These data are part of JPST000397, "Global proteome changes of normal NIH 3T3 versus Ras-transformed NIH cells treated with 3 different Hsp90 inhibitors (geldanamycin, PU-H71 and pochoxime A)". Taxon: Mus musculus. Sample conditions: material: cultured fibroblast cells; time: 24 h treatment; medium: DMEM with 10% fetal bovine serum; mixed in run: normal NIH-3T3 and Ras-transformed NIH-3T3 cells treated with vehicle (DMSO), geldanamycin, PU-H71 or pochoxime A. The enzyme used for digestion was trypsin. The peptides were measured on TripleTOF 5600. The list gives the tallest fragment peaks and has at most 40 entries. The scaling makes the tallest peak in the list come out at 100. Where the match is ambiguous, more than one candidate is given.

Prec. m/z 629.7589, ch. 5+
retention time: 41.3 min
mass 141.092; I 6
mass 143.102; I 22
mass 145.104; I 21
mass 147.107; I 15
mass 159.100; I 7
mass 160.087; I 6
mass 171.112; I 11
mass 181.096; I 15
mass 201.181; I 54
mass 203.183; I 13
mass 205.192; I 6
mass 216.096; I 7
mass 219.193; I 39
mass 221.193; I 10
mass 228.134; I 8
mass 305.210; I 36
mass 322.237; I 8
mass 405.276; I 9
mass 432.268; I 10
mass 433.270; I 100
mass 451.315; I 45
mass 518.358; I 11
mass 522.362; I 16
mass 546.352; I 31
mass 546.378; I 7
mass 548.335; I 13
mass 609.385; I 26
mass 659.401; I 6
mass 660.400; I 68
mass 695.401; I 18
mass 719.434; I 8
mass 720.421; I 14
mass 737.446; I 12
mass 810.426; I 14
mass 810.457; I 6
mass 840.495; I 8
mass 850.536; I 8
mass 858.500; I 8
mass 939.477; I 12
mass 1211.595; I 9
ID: [iTRAQ8plex]-QINPTLGSQEDFK[iTRAQ8plex]DLLQSAK[iTRAQ8plex]
Conf.: 0.90
Alternatives: n/a
Molecular formula: C118[13C]21H230N35[15N]3O43 | Monoisotopic mass: 3143.7595 Da | Mass error: -0.4 ppm | Explained intensity: 63% | Cleavages seen: 9 of 19 | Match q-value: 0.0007 | Source protein: Amino acid transporter heavy chain SLC3A2 (Slc3a2, P10852) | Position in protein: 172-191 | Neutral mass: 3143.758 Da | Order not shown by the fragments: P4-T5, L6-L15
Ions assigned: 171.112: internal LG, 216.096: internal SQ, 228.134: internal IN, 305.210: cleaved tag, 405.276: a1, 433.270: b1, 451.315: y1, 518.358: a2, 522.362: y2, 546.352: b2, 548.335: internal K[iTRAQ8plex]D, 609.385: y3, 660.400: b3, 695.401: internal DFK[iTRAQ8plex], 719.434: y4-18, 720.421: y4-17, 737.446: y4, 810.426: internal DFK[iTRAQ8plex]D, 840.495: b5-18, 850.536: y5, 858.500: b5